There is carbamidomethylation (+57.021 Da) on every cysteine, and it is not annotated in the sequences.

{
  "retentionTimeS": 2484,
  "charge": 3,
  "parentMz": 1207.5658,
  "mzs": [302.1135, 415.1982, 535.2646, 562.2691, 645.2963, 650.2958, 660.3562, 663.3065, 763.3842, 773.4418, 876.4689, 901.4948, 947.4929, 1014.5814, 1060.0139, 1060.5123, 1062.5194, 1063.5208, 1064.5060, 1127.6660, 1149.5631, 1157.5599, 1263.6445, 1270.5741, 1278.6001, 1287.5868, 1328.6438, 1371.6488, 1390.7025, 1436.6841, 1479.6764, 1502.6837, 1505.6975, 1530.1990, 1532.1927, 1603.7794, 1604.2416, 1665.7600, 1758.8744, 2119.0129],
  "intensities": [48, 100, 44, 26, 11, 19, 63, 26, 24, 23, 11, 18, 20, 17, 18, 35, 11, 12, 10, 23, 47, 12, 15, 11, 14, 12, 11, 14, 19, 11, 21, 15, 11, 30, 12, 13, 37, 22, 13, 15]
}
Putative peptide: GN[Ammonia-loss]FLFTSESVNEGHPDKICDQISDAILDSCLR (prob. 70%)
Annotation: 302.1135 (b3), 415.1982 (b4), 535.2646 (y4), 562.2691 (b5), 645.2963 (b6-18), 650.2958 (y5), 663.3065 (b6), 763.3842 (y6), 876.4689 (y7), 947.4929 (y8), 1060.0139 (y18^2), 1060.5123 (y18^2 M+1), 1062.5194 (y9), 1063.5208 (y9 M+1), 1149.5631 (y10), 1278.6001 (y22^2), 1371.6488 (y24^2), 1390.7025 (y12), 1479.6764 (y26^2), 1502.6837 (b14), 1505.6975 (y13), 1530.1990 (y27^2), 1665.7600 (y14), 2119.0129 (y18)

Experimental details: The sample: organism: Plasmodium falciparum; strain: NF54; extract: streptavidin pull-down of biotinylated proteins; method: nanoLC-MS/MS Orbitrap Exploris 480 DDA positive mode. The proteins had been digested by trypsin. These are HCD spectra.